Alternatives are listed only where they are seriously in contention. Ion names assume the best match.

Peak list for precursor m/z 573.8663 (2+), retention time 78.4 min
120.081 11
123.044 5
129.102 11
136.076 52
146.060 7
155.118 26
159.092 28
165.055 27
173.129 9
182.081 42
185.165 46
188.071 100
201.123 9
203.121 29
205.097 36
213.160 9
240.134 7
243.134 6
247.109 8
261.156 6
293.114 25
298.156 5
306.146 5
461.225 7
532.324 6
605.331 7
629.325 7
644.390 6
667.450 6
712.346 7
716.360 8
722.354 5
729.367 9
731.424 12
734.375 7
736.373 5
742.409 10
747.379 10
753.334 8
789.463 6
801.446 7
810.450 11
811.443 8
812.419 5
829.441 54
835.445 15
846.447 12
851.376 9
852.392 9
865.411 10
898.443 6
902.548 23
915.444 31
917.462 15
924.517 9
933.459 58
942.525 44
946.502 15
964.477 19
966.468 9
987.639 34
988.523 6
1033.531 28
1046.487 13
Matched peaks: 532.324 = b4, 789.463 = b6 +KE, 902.548 = b7 +I, 136.076 = Y immonium
Top candidate: YRIVKEILI 0.80

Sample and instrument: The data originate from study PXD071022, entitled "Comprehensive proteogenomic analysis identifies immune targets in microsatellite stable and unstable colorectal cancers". organism=Homo sapiens. The peptides were not produced by a protease digestion step. Instrument of acquisition: Orbitrap Ascend.